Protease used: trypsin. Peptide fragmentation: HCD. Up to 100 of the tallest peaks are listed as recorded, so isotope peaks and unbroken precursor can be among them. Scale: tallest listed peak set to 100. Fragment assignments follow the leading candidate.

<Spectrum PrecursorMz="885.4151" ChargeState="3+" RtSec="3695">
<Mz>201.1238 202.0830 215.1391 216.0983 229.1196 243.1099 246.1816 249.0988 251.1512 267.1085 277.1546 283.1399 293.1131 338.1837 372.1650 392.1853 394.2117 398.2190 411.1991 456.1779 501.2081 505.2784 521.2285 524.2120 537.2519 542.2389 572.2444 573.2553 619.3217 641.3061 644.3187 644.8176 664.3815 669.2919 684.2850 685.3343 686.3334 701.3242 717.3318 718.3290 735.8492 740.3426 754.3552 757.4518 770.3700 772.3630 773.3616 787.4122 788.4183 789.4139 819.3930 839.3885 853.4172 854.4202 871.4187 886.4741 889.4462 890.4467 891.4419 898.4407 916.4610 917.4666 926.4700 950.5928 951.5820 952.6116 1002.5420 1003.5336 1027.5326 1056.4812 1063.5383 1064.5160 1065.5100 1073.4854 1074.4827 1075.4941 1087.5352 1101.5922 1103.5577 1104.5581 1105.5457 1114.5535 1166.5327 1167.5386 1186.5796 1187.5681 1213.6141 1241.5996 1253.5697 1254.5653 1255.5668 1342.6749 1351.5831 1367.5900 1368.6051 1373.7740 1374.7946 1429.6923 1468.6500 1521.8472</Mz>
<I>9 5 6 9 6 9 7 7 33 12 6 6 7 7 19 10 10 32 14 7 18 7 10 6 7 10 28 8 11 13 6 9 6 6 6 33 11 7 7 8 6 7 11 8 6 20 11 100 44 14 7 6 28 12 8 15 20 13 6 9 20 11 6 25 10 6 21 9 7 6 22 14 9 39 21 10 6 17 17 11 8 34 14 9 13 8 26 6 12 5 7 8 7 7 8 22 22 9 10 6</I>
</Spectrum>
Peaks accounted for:
* 246.1816 = y2
* 505.2784 = y4
* 619.3217 = y5
* 787.4122 = y7
* 394.2117 = y7^2
* 916.4610 = y8
* 1063.5383 = y9
* 1166.5327 = y10
* 1253.5697 = y11
* 1367.5900 = y12
* 1468.6500 = y13
* 372.1650 = b3
* 501.2081 = b4
* 572.2444 = b5
* 685.3343 = b6
* 772.3630 = b7
* 871.4187 = b8
* 1073.4854 = b10
* 537.2519 = b10^2
* 1186.5796 = b11
* 644.3187 = b12^2
* 701.3242 = b13^2
* 898.4407 = y8-18
* 754.3552 = b7-18
* 853.4172 = b8-18
* 735.8492 = b14-18^2
* 201.1238 = int(LS)
* 202.0830 = int(NS)
* 215.1391 = int(IT)
* 216.0983 = int(TN)
* 229.1196 = int(DI)
* 243.1099 = int(NQ)
* 249.0988 = int(HE-18)
* 267.1085 = int(HE)
* 283.1399 = int(PAN)
* 411.1991 = int(PANQ)
* 542.2389 = int(PANQM)
* 641.3061 = int(PANQMV)
* 644.8176 = b12^2+i
* 686.3334 = b6+i
* 773.3616 = b7+i
* 788.4183 = y7+i
* 854.4202 = b8-18+i
* 917.4666 = y8+i
* 1074.4827 = b10+i
* 1075.4941 = b10+2i
* 1167.5386 = y10+i
* 1254.5653 = y11+i
* 1255.5668 = y11+2i
* 1368.6051 = y12+i
Peptide candidates:
1. AYHEALSVSDITNSCFEPANQMVK [99%]
Modified residues: none | Calculated mass: 2653.2152 Da | Error: +3.1 ppm | Cleavages seen: 17 of 23 | Order not shown by the fragments: A1-H3, S9-D10, P18-A19, Q21-M22, V23-K24